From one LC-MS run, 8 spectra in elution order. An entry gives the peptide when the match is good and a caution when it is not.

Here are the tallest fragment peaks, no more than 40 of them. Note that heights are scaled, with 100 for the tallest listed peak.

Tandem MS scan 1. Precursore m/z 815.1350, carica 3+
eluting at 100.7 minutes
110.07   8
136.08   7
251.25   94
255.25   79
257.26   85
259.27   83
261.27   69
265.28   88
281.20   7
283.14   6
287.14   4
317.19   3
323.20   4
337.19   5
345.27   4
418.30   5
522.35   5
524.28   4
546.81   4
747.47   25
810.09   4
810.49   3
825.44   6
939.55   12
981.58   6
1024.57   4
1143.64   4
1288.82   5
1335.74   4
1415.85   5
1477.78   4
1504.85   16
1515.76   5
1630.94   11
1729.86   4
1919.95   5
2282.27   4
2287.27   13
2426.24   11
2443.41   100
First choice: (tmtpro)-ISTYGLPAGGIQPHPQAK(tmtpro)
Estimated probability: 0.60
Alternatives: none of these 0.40
Explained peaks:
mz,ion
747.47,y4
1504.85,y12
939.55,b6
110.07,imm(H)
981.58,y6
418.30,b1
546.81,y7-NH3++
317.19,y3-NH3++

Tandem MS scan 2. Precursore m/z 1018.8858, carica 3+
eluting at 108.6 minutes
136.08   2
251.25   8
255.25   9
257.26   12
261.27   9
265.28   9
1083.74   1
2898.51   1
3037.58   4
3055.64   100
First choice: (tmtpro)-QTIDNSQGAYQEAFNISK(tmtpro)K(tmtpro)
Estimated probability: 0.60
Alternatives: none of these 0.40
Explained peaks:
mz,ion
136.08,imm(Y)
1083.74,y4

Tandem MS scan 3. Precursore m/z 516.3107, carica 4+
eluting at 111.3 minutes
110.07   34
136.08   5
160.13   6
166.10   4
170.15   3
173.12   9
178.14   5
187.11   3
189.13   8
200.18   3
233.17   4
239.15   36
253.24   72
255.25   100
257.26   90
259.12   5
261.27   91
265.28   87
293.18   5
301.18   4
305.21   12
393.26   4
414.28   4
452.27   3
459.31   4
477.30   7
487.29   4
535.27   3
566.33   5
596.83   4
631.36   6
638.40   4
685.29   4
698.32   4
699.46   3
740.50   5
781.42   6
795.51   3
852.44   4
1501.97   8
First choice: (tmtpro)-ATATQLLQHPFVK(tmtpro)
Estimated probability: 0.60
Alternatives: none of these 0.40
Explained peaks:
mz,ion
110.07,imm(H)
477.30,b2
631.36,b4-H2O

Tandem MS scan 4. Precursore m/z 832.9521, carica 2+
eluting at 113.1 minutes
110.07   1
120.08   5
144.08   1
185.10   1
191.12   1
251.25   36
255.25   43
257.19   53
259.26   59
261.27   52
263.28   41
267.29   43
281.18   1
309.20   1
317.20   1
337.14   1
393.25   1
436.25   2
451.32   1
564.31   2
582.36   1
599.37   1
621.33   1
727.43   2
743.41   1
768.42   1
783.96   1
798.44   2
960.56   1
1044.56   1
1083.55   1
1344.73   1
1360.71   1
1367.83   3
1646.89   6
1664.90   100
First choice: (tmtpro)-MQGFVESMK(tmtpro)
Estimated probability: 0.90
Theoretical neutral mass: 1663.8923 Da | Error: -1.6 ppm | Share of listed intensity explained: 24%
Explained peaks:
mz,ion
1664.90,precursor
120.08,imm(F)
798.44,y4
564.31,b2
582.36,y2
451.32,y1
1083.55,b7
768.42,b4
1044.56,y6
621.33,b3

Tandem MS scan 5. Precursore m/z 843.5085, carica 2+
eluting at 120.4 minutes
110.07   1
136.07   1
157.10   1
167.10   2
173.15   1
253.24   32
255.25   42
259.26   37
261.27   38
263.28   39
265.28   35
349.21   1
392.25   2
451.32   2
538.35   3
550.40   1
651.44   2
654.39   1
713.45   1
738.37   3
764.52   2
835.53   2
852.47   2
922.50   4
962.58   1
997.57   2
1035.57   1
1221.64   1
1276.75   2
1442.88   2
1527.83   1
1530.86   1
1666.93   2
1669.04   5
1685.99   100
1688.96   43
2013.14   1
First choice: (tmtpro)-SMSQLAILSK(tmtpro)
Estimated probability: 0.90
Theoretical neutral mass: 1685.0043 Da | Error: -1.1 ppm | Share of listed intensity explained: 5%
Explained peaks:
mz,ion
922.50,b6
538.35,y2
738.37,b4
651.44,y3
392.25,b1
1276.75,y9-H2O
451.32,y1
764.52,y4
1035.57,b7

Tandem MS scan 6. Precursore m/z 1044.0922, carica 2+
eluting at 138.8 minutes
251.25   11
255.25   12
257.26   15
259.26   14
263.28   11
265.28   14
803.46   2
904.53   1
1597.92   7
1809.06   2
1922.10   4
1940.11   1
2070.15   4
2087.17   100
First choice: (tmtpro)-EANLAASFGK(tmtpro)PINF
Estimated probability: 0.90
Theoretical neutral mass: 2086.1708 Da | Error: -0.5 ppm | Share of listed intensity explained: 57%
Explained peaks:
mz,ion
2087.17,precursor
1597.92,b10
1922.10,b13
803.46,b5
904.53,b12++

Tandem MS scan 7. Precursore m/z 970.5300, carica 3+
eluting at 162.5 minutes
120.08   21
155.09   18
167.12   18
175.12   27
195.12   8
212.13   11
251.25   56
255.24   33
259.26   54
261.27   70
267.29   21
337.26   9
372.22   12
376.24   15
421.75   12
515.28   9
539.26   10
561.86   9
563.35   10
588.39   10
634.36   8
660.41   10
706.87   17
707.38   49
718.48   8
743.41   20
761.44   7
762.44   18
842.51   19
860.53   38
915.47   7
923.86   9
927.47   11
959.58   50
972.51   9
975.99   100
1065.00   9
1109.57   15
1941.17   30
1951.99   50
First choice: (tmtpro)-AAAAATVVPPMVGGPPFVGPVGFGPADR
Estimated probability: 0.90
Theoretical neutral mass: 2908.5594 Da | Error: +3.0 ppm | Share of listed intensity explained: 36%
Explained peaks:
mz,ion
975.99,y20++
959.58,b8
860.53,b7
175.12,y1
120.08,imm(F)
842.51,b7-H2O
706.87,y14++
927.47,y19++
539.26,int PPMVGG
660.41,b5
972.51,y10
915.47,y9
761.44,b6

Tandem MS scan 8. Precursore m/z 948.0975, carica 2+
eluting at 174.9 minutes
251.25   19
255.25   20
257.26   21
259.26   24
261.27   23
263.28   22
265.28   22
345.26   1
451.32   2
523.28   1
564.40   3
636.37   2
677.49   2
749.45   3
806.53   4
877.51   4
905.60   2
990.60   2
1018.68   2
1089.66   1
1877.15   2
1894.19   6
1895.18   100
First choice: (tmtpro)-MSLLQLVEILK(tmtpro)
Estimated probability: 0.90
Theoretical neutral mass: 1894.1822 Da | Error: -0.9 ppm | Share of listed intensity explained: 44%
Explained peaks:
mz,ion
1895.18,precursor
806.53,y4
877.51,b5
749.45,b4
564.40,y2
636.37,b3
451.32,y1
990.60,b6
677.49,y3
905.60,y5
1018.68,y6
1089.66,b7
523.28,b2

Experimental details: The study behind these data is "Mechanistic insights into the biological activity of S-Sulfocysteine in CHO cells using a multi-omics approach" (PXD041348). Sample organism: Cricetulus griseus. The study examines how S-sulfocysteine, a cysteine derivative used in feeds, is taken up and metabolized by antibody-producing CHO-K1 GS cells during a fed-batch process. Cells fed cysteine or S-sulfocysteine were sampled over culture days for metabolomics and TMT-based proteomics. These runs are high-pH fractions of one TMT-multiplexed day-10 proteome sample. The sample: run type: fraction series; strain: CHO-K1 GS; material: cells; extract: tryptic peptides, high pH reversed-phase fraction; fraction: fraction 4. The peptides result from digestion with trypsin. Mass spectrometer used: timsTOF Pro.